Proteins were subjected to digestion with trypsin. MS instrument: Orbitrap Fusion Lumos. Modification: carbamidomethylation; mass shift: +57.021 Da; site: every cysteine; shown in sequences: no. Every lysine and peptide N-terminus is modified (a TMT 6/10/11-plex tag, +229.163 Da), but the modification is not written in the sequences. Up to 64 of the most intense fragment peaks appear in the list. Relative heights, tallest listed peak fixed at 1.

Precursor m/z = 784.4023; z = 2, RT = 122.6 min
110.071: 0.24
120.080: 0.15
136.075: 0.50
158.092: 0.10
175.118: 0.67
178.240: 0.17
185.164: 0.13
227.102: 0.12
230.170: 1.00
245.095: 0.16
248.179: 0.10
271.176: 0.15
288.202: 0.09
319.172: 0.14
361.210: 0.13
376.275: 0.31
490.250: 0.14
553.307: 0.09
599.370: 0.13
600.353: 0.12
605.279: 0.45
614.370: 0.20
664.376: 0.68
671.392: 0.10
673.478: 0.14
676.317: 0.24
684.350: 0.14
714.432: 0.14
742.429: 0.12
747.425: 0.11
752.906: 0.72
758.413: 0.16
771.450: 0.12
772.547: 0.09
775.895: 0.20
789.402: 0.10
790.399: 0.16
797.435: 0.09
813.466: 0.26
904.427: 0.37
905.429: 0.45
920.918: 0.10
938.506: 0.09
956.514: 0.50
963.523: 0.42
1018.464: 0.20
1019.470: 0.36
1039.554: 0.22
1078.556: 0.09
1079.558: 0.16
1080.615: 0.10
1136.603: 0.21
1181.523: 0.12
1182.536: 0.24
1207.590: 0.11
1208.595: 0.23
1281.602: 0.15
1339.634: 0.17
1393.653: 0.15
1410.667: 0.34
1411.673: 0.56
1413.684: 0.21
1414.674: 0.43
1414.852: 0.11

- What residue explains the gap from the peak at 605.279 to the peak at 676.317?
  The step is 71.038; alanine (A) has residue mass 71.037 and matches it.

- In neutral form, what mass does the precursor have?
  Computed: 1566.790 Da. Method: (m/z − 1.00728) × 2.

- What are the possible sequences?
  MEDALDNYVIR
ID confidence: 99%
Other contenders: none found

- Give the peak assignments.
  136.075 is imm. Y; 158.092 is y1-17; 175.118 is y1; 230.170 is intact tag; 271.176 is y2-17; 288.202 is y2; 361.210 is b1; 490.250 is b2; 605.279 is b3; 664.376 is y5; 676.317 is b4; 775.895 is parent-17^2; 789.402 is b5; 904.427 is b6; 963.523 is y8; 1018.464 is b7; 1078.556 is y9; 1181.523 is b8; 1207.590 is y10

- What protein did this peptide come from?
  Propionyl-CoA carboxylase alpha chain, mitochondrial (PCCA, A0ABI7WMW2), residues 495 to 505.

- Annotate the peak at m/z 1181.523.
  The signal at m/z 1181.523 is annotated b8: the first 8 residues (MEDALDNY), charge 1+.